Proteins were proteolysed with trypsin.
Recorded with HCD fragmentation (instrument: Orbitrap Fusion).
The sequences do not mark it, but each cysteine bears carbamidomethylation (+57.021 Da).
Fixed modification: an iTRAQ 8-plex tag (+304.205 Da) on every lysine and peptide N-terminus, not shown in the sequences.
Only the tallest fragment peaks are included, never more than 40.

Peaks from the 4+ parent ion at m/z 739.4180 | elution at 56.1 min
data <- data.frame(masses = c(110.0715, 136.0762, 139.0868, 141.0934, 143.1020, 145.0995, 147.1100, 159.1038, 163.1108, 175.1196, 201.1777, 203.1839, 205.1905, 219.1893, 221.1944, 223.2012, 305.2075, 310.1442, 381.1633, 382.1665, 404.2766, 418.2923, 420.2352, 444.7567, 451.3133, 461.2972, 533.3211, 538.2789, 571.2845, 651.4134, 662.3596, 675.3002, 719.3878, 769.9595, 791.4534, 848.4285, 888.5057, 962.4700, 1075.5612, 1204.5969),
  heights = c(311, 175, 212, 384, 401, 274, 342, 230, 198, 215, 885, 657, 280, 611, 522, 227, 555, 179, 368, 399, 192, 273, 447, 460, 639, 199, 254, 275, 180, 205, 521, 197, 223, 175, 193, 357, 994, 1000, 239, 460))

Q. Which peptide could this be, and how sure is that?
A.
1. DLEGENIEIVFAKPPDQK (prob. 0.99)

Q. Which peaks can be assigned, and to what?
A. 420.2352 b1+, 444.7567 y5++, 451.3133 y1+, 533.3211 b2+, 651.4134 int FAK, 662.3596 b3+, 719.3878 b4+, 769.9595 y8++, 791.4534 y4+, 848.4285 b5+, 888.5057 y5+, 962.4700 b6+, 1075.5612 b7+, 1204.5969 b8+

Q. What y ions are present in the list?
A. y1, y4, y5 and y8.